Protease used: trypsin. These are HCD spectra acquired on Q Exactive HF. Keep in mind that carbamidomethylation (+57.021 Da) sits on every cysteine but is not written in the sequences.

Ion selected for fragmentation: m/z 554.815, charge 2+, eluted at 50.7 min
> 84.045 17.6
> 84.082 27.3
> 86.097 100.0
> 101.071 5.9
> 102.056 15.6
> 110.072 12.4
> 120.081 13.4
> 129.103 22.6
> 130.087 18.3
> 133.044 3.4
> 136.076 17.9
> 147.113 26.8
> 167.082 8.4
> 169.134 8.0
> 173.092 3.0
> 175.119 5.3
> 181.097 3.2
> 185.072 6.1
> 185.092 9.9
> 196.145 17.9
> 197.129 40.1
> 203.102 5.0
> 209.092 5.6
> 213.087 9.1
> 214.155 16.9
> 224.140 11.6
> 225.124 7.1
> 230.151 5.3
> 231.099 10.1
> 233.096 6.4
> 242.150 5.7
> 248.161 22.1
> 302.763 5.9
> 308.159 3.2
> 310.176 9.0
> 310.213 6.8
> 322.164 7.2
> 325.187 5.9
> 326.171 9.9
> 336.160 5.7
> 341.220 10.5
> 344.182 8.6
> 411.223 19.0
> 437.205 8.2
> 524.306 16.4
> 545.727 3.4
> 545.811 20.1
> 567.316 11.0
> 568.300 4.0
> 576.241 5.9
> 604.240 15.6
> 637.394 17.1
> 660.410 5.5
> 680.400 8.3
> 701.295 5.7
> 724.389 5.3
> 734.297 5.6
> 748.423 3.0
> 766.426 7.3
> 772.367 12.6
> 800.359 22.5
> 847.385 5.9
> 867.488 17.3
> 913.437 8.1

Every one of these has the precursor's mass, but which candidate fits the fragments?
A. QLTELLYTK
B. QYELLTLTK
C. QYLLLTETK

Answer: A

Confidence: 0.99
Identified fragments:
84.045	imm E-H2O
84.082	imm K-NH3
86.097	imm L/I
101.071	a1
102.056	imm E
129.103	y1-H2O
130.087	y1-NH3
136.076	imm Y
147.113	y1
203.102	int TE-CO
213.087	int TE-H2O
214.155	a2
224.140	b2-H2O
225.124	b2-NH3
230.151	y2-H2O
231.099	int TE
242.150	b2
248.161	y2
325.187	b3-H2O
326.171	b3-NH3
344.182	int LTE
411.223	y3
524.306	y4
545.811	prec-H2O++
567.316	b5-H2O
568.300	b5-NH3
637.394	y5
680.400	b6-H2O
748.423	y6-H2O
766.426	y6
867.488	y7